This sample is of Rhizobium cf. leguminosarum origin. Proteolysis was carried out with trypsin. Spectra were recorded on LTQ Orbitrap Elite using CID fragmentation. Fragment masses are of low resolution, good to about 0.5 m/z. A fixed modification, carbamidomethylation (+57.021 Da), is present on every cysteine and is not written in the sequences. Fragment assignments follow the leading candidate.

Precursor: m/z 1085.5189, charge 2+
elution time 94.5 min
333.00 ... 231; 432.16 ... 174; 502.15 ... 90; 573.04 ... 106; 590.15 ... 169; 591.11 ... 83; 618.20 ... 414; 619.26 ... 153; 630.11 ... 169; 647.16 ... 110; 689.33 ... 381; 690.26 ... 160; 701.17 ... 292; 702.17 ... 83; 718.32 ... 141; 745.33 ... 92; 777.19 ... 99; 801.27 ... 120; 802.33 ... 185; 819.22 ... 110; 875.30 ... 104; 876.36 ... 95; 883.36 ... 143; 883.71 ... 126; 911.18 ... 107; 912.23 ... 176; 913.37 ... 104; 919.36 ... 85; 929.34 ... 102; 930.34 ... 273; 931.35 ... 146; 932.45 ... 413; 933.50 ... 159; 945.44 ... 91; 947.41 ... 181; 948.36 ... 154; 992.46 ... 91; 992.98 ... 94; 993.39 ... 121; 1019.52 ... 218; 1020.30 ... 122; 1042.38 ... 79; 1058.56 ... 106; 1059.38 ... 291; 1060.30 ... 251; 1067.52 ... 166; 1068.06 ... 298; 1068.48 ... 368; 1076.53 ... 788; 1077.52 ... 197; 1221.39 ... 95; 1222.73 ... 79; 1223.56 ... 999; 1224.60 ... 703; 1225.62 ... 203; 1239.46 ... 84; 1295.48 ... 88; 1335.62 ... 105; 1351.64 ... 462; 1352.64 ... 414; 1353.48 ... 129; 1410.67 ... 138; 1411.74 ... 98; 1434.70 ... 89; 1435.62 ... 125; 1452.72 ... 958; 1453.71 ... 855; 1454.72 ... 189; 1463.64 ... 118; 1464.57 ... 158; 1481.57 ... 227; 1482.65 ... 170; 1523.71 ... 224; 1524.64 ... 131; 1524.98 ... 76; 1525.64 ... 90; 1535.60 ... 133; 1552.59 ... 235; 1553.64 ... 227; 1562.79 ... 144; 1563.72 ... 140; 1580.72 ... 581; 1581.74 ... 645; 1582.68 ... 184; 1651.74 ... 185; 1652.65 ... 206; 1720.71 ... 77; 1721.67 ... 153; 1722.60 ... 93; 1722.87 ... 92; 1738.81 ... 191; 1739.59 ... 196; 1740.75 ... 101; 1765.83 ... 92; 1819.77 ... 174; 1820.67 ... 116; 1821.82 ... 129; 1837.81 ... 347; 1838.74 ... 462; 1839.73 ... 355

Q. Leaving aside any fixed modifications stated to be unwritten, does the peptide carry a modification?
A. None to report.

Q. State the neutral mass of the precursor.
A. 2169.023 Da [(m/z − 1.00728) × 2].

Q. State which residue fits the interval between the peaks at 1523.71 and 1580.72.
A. The match is glycine (G): gap 57.01, residue mass 57.02.

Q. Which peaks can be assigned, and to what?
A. 432.16 -> y_4, 618.20 -> y_5, 689.33 -> y_6, 875.30 -> y_7, 932.45 -> y_8, 1019.52 -> y_9, 1223.56 -> y_11, 1351.64 -> y_12, 1452.72 -> y_13, 1523.71 -> y_14, 1580.72 -> y_15, 1651.74 -> y_16, 1765.83 -> y_17, 883.36 -> y_17 2+, 992.46 -> y_19 2+, 590.15 -> b_6, 647.16 -> b_7, 718.32 -> b_8, 819.22 -> b_9, 947.41 -> b_10, 1295.48 -> b_14, 1481.57 -> b_15, 1552.59 -> b_16, 1738.81 -> b_17, 1837.81 -> b_18, 1434.70 -> y_13-H2O, 1435.62 -> y_13-NH3, 502.15 -> b_5-NH3, 630.11 -> b_7-NH3, 701.17 -> b_8-NH3, 801.27 -> b_9-H2O, 802.33 -> b_9-NH3, 929.34 -> b_10-H2O, 930.34 -> b_10-NH3, 1221.39 -> b_13-NH3, 1463.64 -> b_15-H2O, 1464.57 -> b_15-NH3, 1535.60 -> b_16-NH3, 1720.71 -> b_17-H2O, 1721.67 -> b_17-NH3, 1819.77 -> b_18-H2O, 919.36 -> a_10 or y_18 2+, 591.11 -> b_6 isotope, 702.17 -> b_8-NH3 isotope, 931.35 -> b_10-NH3 isotope, 933.50 -> y_8 isotope, 1224.60 -> y_11 isotope, 1352.64 -> y_12 isotope, 1453.71 -> y_13 isotope, 1482.65 -> b_15 isotope, 1524.64 -> y_14 isotope, 1553.64 -> b_16 isotope, 1581.74 -> y_15 isotope, 1652.65 -> y_16 isotope, 1722.60 -> b_17-NH3 isotope, 1820.67 -> b_18-H2O isotope, 1838.74 -> b_18 isotope

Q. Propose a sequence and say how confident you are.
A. ADFANAGATQFGSGWAWVSVK (prob. 99%)

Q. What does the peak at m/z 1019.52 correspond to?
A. The ion observed at m/z 1019.52 is y_9. It represents the last 9 residues (SGWAWVSVK), charge 1+.